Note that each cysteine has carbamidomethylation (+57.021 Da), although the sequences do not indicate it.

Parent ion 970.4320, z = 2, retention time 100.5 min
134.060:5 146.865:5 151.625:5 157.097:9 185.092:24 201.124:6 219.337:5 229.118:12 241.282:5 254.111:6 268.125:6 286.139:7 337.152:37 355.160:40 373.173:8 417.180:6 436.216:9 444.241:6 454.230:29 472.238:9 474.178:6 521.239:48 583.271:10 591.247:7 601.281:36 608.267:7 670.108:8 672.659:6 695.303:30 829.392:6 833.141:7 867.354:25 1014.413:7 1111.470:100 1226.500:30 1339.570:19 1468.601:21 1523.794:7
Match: RWEEHETFFETGDTR
Match confidence: 0.60
Neutral mass: 1938.849 Da
Fragment ions: {"y11": 1339.570, "b3": 472.238, "b4": 601.281, "b4-18": 583.271, "a3": 444.241}

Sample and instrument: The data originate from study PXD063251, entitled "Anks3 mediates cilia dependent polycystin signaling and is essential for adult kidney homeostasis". Taxon: Mus musculus. Experimental condition: strain: Pkd1 flox/flox; Pax8rtTA; TetOCre; material: primary kidney cell culture; extract: anti-Anks3 immunoprecipitate, 75 kDa gel band. Proteins were cut into peptides with trypsin. Which instrument? Q Exactive Plus.